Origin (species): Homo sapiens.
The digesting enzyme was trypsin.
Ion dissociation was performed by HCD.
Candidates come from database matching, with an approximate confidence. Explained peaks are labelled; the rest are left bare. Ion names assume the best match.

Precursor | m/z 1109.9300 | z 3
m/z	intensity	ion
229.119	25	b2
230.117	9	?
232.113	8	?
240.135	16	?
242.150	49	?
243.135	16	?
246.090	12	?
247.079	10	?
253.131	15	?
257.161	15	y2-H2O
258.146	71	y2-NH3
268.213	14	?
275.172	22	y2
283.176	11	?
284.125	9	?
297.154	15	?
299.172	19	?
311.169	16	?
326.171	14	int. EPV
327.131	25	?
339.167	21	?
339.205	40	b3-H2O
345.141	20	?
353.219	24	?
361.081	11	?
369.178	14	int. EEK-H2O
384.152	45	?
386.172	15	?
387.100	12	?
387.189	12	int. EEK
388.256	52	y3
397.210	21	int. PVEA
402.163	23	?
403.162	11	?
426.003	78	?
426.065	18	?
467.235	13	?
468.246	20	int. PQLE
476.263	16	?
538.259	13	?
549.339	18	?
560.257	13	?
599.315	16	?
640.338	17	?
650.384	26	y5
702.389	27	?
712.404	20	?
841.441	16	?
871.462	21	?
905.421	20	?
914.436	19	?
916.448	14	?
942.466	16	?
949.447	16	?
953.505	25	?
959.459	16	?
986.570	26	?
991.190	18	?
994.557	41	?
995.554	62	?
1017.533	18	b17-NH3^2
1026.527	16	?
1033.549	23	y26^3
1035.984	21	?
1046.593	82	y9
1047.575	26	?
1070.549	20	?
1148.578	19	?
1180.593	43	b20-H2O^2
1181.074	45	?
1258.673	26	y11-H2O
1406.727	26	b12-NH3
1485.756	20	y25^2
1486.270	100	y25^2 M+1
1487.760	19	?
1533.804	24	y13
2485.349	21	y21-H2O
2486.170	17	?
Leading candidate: DIKPQLELIEDEEKLKETEPVEAYVIQK with an M+1 precursor (0.45); alternatively DIKPQ(+0.98)LELIEDEEKLKETEPVEAYVIQK (0.40)
A deamidated peptide is hard to tell from a heavier isotope of the unmodified one.
Protein match: Microtubule-associated protein 1B (MAP1B, P46821)
Measured neutral mass: 3326.768 Da (M+1 peak)